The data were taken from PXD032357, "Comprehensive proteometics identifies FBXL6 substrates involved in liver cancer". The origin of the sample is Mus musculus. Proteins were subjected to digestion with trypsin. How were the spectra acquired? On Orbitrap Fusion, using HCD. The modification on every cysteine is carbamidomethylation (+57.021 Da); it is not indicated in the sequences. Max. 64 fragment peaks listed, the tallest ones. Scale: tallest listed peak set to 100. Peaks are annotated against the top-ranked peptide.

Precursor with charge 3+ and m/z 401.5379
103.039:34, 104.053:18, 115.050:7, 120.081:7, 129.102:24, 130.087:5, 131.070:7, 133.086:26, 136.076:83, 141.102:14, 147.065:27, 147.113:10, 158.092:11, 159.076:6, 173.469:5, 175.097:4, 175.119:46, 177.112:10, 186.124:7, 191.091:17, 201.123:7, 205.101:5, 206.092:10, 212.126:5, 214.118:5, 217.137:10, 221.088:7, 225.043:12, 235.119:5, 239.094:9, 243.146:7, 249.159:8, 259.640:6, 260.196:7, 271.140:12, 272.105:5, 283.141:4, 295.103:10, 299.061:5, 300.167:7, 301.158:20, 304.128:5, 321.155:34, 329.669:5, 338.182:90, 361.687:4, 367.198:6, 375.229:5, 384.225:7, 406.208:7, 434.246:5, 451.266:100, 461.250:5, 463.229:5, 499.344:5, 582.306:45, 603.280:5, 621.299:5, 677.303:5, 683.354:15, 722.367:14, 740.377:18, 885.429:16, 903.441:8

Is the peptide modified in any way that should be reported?
The answer is yes: a diglycine remnant of ubiquitin on K2.

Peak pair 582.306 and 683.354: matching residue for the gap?
The residue matching the gap of 101.048 is threonine (T), residue mass 101.048.

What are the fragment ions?
451.266 y3; 338.182 y2; 136.076 imm. Y; 175.119 y1; 582.306 y4; 321.155 y2-NH3; 104.053 imm. M; 740.377 y6; 885.429 y7-H2O; 683.354 y5; 722.367 y6-H2O; 158.092 y1-NH3; 903.441 y7; 300.167 b2; 406.208 int(K(gg)Y); 159.076 int(GT); 463.229 b3; 621.299 b5; 361.687 y6-H2O^2; 283.141 b2-NH3

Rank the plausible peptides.
* GK(gg)YGTMIYR [secure]

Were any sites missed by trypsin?
No missed sites.

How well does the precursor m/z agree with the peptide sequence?
That is an error of +0.4 ppm, since the calculated m/z is 401.5377.

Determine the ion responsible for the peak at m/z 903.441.
For m/z 903.441, the assignment is y7: the last 7 residues (YGTMIYR), charge 1+.

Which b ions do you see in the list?
b2, b3 and b5.